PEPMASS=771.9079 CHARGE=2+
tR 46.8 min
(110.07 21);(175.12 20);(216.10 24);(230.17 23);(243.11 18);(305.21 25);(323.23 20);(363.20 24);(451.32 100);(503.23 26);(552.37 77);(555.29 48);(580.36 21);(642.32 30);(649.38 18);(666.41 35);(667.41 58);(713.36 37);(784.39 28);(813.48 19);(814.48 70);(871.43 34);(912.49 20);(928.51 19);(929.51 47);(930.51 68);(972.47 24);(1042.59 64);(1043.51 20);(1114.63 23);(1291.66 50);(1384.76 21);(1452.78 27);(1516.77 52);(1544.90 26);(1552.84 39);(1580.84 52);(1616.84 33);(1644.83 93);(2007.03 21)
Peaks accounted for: 451.32 = y1 +K[TMTpro] | 552.37 = y2 +T | 666.41 = y3 +N | 813.48 = y4 +F | 928.51 = y5 +D | 649.38 = y3-NH3 | 305.21 = cleaved tag
Top hit: TSQNALDFNTK[TMTpro]
Assignment confidence: secure, 99%
Elemental formula: C60[13C]7H108N16[15N]2O23
Calculated monoisotopic mass: 1541.8010 Da
Error: +0.1 ppm
Intensity explained: 20%
Cleavages seen: 5 of 10
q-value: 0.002
From protein: Phospholipid-transporting ATPase (Atp8a1, A6JDA0)
Order taken from the database: T1-L6

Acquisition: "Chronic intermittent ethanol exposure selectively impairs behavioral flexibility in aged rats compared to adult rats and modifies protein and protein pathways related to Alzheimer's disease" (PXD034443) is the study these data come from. The sample is from Rattus norvegicus. Conditions of this sample: material: hippocampus; time: young adult (8 weeks old at start); tmt mix: ethanol gavage and water gavage rats; fraction: 18. The digestion used trypsin. MS/MS acquired on Q Exactive HF.